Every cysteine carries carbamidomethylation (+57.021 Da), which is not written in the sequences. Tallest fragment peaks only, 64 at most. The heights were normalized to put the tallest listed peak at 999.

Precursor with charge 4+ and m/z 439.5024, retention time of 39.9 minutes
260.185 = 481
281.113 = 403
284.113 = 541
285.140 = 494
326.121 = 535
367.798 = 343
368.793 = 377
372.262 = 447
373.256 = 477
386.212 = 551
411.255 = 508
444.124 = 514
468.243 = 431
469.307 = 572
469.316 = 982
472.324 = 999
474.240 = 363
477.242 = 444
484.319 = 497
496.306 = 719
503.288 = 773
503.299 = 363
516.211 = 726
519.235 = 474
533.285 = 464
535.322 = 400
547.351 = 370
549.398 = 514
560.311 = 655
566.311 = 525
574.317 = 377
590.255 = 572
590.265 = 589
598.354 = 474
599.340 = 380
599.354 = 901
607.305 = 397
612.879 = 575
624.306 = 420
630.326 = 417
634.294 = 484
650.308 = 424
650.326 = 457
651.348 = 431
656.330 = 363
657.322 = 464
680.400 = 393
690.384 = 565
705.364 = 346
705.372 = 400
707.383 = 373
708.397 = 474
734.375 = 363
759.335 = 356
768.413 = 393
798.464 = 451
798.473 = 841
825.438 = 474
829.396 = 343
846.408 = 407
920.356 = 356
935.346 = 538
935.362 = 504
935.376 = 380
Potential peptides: {"IVYSHFPITVEPPKK": "90%"}
PTMs: none; Formula: C85H131N19O21; Monoisotopic mass: 1753.9767 Da; Precursor mass error: +2.2 ppm; Bond coverage: 5 of 14; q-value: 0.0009; Species: Candidatus Lokiarchaeum; Precursor neutral mass: 1753.980 Da
Annotated peaks:
260.185 = 481 n/a
281.113 = 403 n/a
284.113 = 541 n/a
285.140 = 494 n/a
326.121 = 535 n/a
367.798 = 343 n/a
368.793 = 377 n/a
372.262 = 447 y3
373.256 = 477 n/a
386.212 = 551 n/a
411.255 = 508 n/a
444.124 = 514 n/a
468.243 = 431 n/a
469.307 = 572 n/a
469.316 = 982 y4
472.324 = 999 n/a
474.240 = 363 n/a
477.242 = 444 n/a
484.319 = 497 n/a
496.306 = 719 n/a
503.288 = 773 n/a
503.299 = 363 n/a
516.211 = 726 n/a
519.235 = 474 n/a
533.285 = 464 n/a
535.322 = 400 n/a
547.351 = 370 n/a
549.398 = 514 n/a
560.311 = 655 n/a
566.311 = 525 n/a
574.317 = 377 n/a
590.255 = 572 n/a
590.265 = 589 n/a
598.354 = 474 y5
599.340 = 380 n/a
599.354 = 901 n/a
607.305 = 397 n/a
612.879 = 575 n/a
624.306 = 420 n/a
630.326 = 417 n/a
634.294 = 484 n/a
650.308 = 424 n/a
650.326 = 457 n/a
651.348 = 431 n/a
656.330 = 363 n/a
657.322 = 464 n/a
680.400 = 393 y6-17
690.384 = 565 y12^2
705.364 = 346 n/a
705.372 = 400 n/a
707.383 = 373 n/a
708.397 = 474 n/a
734.375 = 363 n/a
759.335 = 356 n/a
768.413 = 393 n/a
798.464 = 451 n/a
798.473 = 841 y7
825.438 = 474 n/a
829.396 = 343 n/a
846.408 = 407 n/a
920.356 = 356 n/a
935.346 = 538 n/a
935.362 = 504 n/a
935.376 = 380 n/a

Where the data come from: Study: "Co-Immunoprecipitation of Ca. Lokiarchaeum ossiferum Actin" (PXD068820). Organism: Candidatus Lokiarchaeum ossiferum. Conditions of this sample: material: formaldehyde-crosslinked cell lysate; treatment: IgG beads (control); extract: immunoprecipitation, on-bead digest. Digestion: trypsin. Data were collected on timsTOF HT.